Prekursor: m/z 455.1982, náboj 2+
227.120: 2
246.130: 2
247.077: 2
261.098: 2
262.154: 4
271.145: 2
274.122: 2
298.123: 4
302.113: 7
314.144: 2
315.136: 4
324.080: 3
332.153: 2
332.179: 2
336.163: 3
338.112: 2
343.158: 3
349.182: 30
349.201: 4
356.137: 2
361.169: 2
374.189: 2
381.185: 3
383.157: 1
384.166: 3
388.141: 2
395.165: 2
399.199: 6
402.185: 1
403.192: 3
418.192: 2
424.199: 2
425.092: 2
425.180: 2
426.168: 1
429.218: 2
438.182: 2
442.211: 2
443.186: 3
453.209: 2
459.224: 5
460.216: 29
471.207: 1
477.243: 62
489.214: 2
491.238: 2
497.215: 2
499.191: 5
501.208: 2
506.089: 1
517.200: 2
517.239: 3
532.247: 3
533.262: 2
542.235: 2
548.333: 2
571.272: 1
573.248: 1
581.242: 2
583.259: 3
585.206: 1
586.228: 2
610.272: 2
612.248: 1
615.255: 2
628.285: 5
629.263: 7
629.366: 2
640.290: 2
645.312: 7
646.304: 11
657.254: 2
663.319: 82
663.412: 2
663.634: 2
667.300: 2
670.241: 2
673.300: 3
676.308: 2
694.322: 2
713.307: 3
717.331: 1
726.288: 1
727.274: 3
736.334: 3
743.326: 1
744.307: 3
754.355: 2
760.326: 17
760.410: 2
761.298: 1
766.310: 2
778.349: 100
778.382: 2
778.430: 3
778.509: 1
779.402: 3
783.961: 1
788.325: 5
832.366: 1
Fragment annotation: 262.154 is y2 +SR | 349.182 is y3 +S | 477.243 is y4 +Q | 663.319 is y5 +W | 778.349 is y6 +D | 247.077 is b2 +MD | 332.153 is y3-NH3 | 459.224 is y4-H2O | 460.216 is y4-NH3 | 645.312 is y5-H2O | 646.304 is y5-NH3 | 760.326 is y6-H2O | 274.122 is int DW-CO | 302.113 is int DW
Peptide call: MDWQSSR, almost certain, 99%
Monoisotopic mass: 908.3811 Da
Backbone bonds with an ion: 5 of 6
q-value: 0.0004
Source protein: C-type lectin domain containing 1 (LOC115176405, A0A673W9I2)
Protein positions: 119-125
Precursor neutral mass: 908.382 Da
Stretches of unproven order: S6-R7

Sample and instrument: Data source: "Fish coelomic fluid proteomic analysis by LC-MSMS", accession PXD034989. Enzyme: trypsin. Data were collected on timsTOF Pro.